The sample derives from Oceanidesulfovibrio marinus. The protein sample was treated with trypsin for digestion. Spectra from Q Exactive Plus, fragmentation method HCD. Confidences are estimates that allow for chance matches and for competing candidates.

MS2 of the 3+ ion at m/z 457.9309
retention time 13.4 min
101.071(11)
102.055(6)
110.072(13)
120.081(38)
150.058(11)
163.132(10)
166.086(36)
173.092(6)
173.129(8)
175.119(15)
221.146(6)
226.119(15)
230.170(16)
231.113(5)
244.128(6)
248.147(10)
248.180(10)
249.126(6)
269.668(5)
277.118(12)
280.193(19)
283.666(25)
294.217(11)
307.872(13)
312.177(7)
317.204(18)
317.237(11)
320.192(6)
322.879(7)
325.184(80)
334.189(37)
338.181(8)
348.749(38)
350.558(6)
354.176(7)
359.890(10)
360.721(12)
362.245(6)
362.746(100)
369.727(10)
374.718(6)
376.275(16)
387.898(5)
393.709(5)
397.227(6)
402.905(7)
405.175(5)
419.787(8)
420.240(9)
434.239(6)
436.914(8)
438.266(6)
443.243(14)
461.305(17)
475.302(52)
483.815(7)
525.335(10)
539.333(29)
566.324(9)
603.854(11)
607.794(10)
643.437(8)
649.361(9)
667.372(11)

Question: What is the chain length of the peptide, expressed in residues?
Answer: It contains 7 residues.

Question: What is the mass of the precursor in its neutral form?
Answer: 1370.771 Da, from (m/z − 1.00728) × 3.

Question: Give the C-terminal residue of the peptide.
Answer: Phenylalanine, i.e. F.

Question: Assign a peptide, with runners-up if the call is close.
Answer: [TMT6plex]-K[TMT6plex]HPQQEF (prob. 0.95)

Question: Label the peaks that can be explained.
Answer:
* 166.09 = y1 +F
* 294.22 = b1^2 +[TMT6plex]-K[TMT6plex]
* 362.75 = b2^2 +H
* 475.30 = b4^2 +PQ
* 539.33 = b5^2 +Q
* 603.85 = b6^2 +E
* 277.12 = y2-H2O
* 405.18 = y3-H2O
* 354.18 = int(PQQ)
* 101.07 = Imm-Q
* 102.06 = Imm-E
* 110.07 = Imm-H
* 120.08 = Imm-F
* 230.17 = whole tag

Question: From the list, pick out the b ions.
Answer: b1, b2, b4, b5 and b6.

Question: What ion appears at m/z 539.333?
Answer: That peak, m/z 539.333, is b5^2: the first 5 residues (KHPQQ), charge 2+.

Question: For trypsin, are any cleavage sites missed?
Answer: 1 found, after K1.